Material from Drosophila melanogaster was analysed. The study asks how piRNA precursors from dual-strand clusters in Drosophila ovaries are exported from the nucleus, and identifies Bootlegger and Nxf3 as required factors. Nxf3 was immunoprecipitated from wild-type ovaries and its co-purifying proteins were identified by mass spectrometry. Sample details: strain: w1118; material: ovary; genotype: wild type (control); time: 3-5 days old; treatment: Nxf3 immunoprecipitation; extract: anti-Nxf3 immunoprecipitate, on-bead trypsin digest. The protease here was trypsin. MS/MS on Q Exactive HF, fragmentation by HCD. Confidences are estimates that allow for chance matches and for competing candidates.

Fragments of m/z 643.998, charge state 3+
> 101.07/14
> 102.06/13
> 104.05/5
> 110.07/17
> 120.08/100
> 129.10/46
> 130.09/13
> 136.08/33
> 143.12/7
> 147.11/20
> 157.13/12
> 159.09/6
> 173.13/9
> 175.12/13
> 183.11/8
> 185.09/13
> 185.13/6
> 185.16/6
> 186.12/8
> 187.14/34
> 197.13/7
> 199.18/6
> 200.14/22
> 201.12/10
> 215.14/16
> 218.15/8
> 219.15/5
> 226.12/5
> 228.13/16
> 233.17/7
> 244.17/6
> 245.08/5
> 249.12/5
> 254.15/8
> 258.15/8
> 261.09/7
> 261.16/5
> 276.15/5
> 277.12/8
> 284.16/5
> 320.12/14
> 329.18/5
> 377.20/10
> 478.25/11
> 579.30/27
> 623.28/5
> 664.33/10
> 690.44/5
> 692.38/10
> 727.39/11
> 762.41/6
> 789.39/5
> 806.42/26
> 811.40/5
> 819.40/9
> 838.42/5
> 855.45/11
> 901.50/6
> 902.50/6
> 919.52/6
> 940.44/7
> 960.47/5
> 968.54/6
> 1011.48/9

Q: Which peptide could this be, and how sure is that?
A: GKYSEVFEAINITTTEK
Conf.: 0.99
Next best: nothing close

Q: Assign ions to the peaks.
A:
- immonium E, 102.06
- immonium F, 120.08
- y1-H2O, 129.10
- y1-NH3, 130.09
- immonium Y, 136.08
- y1, 147.11
- int AI-CO, 157.13
- int AI, 185.13
- b2, 186.12
- int IT-CO, 187.14
- int IT-H2O, 197.13
- int IN-CO, 200.14
- int IT, 215.14
- int IN, 228.13
- int FE-CO, 249.12
- y2-H2O, 258.15
- y2, 276.15
- int FE, 277.12
- int NIT, 329.18
- y3, 377.20
- y4, 478.25
- y5, 579.30
- b6, 664.33
- y6, 692.38
- y7-NH3, 789.39
- y7, 806.42
- b7, 811.40
- b15-NH3 2+, 819.40
- y8-H2O, 901.50
- y8-H2O iso1, 902.50
- y8, 919.52
- b8, 940.44
- b9, 1011.48

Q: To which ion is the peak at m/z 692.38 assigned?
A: That's y6 at m/z 692.38, in other words the last 6 residues (ITTTEK), charge 1+.

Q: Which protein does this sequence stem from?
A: Casein kinase II subunit alpha (CkIIalpha, P08181), residues 46 to 62.

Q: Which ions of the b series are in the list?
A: b2, b6, b7, b8 and b9.